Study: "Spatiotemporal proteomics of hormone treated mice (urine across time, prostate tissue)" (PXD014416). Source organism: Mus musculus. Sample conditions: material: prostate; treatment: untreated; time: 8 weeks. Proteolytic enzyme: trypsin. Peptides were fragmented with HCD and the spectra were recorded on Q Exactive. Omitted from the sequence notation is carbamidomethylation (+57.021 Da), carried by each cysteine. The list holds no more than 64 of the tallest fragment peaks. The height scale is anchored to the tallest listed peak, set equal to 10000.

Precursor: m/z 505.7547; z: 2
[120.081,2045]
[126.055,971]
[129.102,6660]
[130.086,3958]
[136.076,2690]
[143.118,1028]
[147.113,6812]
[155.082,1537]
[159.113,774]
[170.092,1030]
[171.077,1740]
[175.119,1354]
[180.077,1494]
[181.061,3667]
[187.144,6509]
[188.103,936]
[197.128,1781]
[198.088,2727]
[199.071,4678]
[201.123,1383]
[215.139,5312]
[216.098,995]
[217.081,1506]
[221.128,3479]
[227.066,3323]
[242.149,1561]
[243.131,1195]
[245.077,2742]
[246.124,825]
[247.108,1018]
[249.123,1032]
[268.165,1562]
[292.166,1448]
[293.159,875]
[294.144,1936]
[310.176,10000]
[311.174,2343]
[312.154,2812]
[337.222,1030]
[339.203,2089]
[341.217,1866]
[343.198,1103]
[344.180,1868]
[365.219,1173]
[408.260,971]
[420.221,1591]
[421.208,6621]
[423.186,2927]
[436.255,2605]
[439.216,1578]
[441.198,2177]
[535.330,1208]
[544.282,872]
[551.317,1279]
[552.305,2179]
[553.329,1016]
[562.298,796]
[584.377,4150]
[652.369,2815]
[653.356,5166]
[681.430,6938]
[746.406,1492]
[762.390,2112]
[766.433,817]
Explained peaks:
y1 147.113
y2 310.176
y3 439.216
y4 552.305
y5 653.356
y6 766.433
b2 245.077
y1-H2O 129.102
y1-NH3 130.086
y2-H2O 292.166
y3-H2O 421.208
b2-H2O 227.066
b4-H2O 441.198
a2 217.081
TLQ[Deamidated] internal 344.180
immonium Y 136.076
Proposed peptide: EDITLQ[Deamidated]YK (confidence 0.98)
Modifications: deamidation on Q6
Molecular formula: C45H71N9O17
Share of listed intensity explained: 38%
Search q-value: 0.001
Taxon: Mus musculus
Neutral mass: 1009.495 Da
Order not fixed by the main ion series: E1-D2